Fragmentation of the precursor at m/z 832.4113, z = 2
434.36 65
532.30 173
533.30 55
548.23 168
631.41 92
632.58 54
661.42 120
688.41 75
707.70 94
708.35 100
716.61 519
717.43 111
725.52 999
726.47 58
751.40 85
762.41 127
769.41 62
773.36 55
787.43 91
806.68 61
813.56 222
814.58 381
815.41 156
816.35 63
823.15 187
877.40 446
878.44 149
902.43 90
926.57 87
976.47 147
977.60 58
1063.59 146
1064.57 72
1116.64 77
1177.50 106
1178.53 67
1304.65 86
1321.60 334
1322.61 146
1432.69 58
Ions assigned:
y(4) 434.36
y(5) 548.23
y(7) 762.41
y(8) 877.40
y(9) 976.47
y(10) 1063.59
y(10)++ 532.30
y(11) 1177.50
y(13) 1321.60
y(14)++ 725.52
b(7) 688.41
b(8) 787.43
b(9) 902.43
b(11) 1116.64
y(13)-NH3 1304.65
y(14)-NH3 1432.69
y(14)-H2O++ 716.61
b(8)-H2O 769.41
y(6) or y(13)++ 661.42
precursor-H2O++ 823.15
y(8) isotope 878.44
y(9) isotope 977.60
y(10) isotope 1064.57
y(11) isotope 1178.53
y(13) isotope 1322.61
Assignment: TIQGSNSVDTLNTDAK
Confidence in the match: 0.99
Next best: none
Modified residues: none
Chemical formula: C67H114N20O29
Monoisotopic mass: 1662.8061 Da
Matched intensity: 73%
Backbone bonds with an ion: 9 of 15
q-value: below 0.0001
Observed mass: 1662.808 Da

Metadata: The study covers Bathymodiolus thermophilus and Bathymodiolus azoricus. The sample: material: gill tissue. Enzyme: trypsin. Expect fragment mass errors of up to 0.5 m/z.